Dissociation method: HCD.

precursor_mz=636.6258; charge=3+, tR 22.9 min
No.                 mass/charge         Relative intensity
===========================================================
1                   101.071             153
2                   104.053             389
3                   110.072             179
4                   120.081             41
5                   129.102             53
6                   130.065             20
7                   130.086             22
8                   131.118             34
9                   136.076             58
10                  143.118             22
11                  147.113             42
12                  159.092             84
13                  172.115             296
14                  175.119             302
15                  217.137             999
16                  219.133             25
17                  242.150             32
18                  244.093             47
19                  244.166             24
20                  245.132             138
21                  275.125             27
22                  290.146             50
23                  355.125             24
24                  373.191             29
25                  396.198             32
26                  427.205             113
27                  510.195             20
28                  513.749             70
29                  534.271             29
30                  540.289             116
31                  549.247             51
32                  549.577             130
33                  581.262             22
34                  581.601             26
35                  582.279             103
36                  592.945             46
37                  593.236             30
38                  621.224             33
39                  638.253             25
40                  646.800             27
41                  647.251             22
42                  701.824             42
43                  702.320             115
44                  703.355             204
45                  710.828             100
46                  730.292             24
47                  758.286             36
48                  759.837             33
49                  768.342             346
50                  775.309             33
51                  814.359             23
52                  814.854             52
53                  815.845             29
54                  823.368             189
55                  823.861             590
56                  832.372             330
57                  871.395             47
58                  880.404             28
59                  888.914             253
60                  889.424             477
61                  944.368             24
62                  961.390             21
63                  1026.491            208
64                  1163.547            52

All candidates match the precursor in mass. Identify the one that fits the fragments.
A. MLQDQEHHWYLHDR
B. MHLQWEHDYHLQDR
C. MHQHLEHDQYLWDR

Answer: A

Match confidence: almost certain, 99%
Explained peaks: 101.071: immonium Q, 104.053: immonium M, 110.072: immonium H, 136.076: immonium Y, 159.092: immonium W, 175.119: y1+, 217.137: a2+, 242.150: int(LQ), 244.093: int(QD), 245.132: b2+, 275.125: int(HH), 290.146: y2+, 373.191: b3+, 427.205: y3+, 510.195: int(DQEH), 513.749: y7++, 540.289: y4+, 582.279: y8++, 592.945: y13+++, 646.800: y9++, 701.824: y10-H2O++, 702.320: y10-NH3++, 703.355: y5+, 710.828: y10++, 768.342: y11++, 823.368: y12-H2O++, 823.861: y12-NH3++, 832.372: y12++, 880.404: y13-NH3++, 888.914: y13++, 889.424: y6+, 1026.491: y7+, 1163.547: y8+